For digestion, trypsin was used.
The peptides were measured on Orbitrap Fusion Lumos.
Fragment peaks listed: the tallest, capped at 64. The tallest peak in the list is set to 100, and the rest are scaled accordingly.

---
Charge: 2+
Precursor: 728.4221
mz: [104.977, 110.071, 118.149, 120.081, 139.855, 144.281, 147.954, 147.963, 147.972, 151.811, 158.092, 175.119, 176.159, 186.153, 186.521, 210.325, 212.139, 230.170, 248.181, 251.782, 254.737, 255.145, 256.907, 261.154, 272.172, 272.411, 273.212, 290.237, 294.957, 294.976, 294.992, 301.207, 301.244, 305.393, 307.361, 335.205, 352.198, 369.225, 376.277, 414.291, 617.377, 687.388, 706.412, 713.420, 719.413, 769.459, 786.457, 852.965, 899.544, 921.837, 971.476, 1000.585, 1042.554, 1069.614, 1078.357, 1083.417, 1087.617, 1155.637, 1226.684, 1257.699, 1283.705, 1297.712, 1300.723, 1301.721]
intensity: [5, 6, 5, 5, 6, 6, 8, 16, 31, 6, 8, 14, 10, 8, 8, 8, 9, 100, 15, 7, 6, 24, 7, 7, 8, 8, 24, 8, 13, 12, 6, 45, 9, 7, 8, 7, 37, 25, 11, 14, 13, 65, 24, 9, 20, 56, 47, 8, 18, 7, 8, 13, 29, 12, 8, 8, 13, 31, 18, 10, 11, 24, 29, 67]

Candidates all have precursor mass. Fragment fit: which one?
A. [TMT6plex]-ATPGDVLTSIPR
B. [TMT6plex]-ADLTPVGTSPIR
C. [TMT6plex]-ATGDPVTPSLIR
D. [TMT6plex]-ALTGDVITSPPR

D
Compare the matched b and y ions: 4 for A, 3 for B, 3 for C and 13 for D.

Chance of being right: 0.99
Annotated peaks: 158.092: y1-NH3, 175.119: y1, 230.170: intact tag, 255.145: y2-NH3, 272.172: y2, 273.212: a1, 301.207: b1, 352.198: y3-NH3, 369.225: y3, 414.291: b2, 687.388: b5, 719.413: parent-H2O++, 769.459: y7, 786.457: b6, 899.544: b7, 1000.585: b8, 1042.554: y10, 1069.614: b9-H2O, 1087.617: b9, 1155.637: y11